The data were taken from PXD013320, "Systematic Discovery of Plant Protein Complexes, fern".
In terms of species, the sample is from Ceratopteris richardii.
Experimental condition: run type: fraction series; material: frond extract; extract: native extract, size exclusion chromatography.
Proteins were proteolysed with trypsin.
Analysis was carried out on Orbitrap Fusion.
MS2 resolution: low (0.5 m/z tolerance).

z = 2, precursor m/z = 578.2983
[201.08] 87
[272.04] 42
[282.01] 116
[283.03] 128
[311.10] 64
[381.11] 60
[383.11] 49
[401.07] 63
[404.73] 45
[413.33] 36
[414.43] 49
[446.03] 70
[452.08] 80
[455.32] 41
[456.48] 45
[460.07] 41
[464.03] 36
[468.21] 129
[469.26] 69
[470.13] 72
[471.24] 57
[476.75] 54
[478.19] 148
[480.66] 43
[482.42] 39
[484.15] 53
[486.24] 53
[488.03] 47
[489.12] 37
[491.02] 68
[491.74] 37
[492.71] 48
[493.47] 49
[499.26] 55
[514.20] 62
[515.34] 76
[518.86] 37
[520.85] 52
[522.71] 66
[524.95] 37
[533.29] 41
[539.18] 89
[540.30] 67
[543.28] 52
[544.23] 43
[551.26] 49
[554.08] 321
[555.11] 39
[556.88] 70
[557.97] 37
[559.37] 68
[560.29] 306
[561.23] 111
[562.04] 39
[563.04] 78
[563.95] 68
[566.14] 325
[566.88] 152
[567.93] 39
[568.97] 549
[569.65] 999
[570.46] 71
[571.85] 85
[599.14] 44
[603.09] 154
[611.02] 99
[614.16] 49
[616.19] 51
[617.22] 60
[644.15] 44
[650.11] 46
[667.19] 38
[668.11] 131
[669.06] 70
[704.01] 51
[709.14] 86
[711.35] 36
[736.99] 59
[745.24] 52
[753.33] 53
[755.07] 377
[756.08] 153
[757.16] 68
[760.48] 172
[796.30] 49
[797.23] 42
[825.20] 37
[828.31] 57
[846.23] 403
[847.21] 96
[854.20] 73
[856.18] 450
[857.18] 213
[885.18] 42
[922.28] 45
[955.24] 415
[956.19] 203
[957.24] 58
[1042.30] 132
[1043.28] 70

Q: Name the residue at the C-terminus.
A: The residue is lysine (K).

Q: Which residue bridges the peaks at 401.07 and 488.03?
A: The spacing comes out at 86.96. That corresponds to serine (S), residue mass 87.03.

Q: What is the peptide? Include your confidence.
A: {"ISVTSESAFSK": "confident"}

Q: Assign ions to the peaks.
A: precursor-18^2 at 569.65 | y8 at 856.18 | y9 at 955.24 | y7 at 755.07 | y8+i at 857.18 | y9+i at 956.19 | y7+i at 756.08 | y9^2 at 478.19 | y10 at 1042.30 | y6 at 668.11 | b3-18 at 282.01 | y5 at 539.18 | b2 at 201.08 | y4 at 452.08 | b5-18 at 470.13 | y6+i at 669.06 | y10+i at 1043.28 | b4 at 401.07 | y3 at 381.11 | b6 at 617.22 | b4-18 at 383.11 | b5 at 488.03 | y6-18 at 650.11 | b9 at 922.28 | b6-18 at 599.14 | a3 at 272.04

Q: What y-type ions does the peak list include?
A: y3, y4, y5, y6, y7, y8, y9 and y10.

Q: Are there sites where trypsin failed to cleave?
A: Zero missed sites.